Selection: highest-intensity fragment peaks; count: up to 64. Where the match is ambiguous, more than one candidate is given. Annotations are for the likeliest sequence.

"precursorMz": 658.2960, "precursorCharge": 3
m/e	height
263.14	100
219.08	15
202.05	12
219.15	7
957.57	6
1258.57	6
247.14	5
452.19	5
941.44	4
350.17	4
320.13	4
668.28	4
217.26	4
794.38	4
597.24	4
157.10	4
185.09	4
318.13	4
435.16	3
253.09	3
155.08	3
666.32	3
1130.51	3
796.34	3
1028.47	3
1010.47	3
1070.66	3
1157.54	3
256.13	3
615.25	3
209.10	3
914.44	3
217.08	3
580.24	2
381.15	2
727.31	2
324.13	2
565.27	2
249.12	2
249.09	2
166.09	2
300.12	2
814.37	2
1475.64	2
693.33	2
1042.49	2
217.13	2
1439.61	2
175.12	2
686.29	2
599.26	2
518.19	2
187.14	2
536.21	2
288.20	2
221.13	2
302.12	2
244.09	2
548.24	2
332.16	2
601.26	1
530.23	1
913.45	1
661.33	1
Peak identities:
b2-CH4SO 155.08
internal SP-CO 157.10
y1 166.09
internal SP 185.09
internal AH 209.10
internal TD 217.08
b2 219.08
internal TF-CO 221.13
internal DQ 244.09
internal M(+15.99)T 249.09
internal TF 249.12
internal HD 253.09
b3-CH4SO 256.13
y2 263.14
internal TDT-H2O 300.12
b3-H2O 302.12
internal TDT 318.13
b3 320.13
internal AHD 324.13
y3-H2O 332.16
y3 350.17
internal HDQ 381.15
b4 435.16
internal QAHD 452.19
b5-H2O 518.19
y9-NH3++ 530.23
b5 536.21
Rank 1: AM(+15.99)TDTFTLQAHDQFSPF (prob. 0.90)
PTMs: oxidation on M2
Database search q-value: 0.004
Precursor neutral mass: 1971.866 Da
Residues the ladder does not order: A1-M2, F6-F14

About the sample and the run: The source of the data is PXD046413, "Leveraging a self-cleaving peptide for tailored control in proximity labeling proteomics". Species: Homo sapiens. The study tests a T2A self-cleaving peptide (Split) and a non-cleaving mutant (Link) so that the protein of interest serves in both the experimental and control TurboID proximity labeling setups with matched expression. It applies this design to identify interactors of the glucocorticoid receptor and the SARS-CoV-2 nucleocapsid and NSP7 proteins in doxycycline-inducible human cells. Sample conditions: material: cells; extract: streptavidin pull-down of biotinylated proteins. Proteolytic enzyme: trypsin. Data acquired on Q Exactive HF. Fragment m/z values are singly charged equivalents where a charge could be assigned, and as recorded otherwise.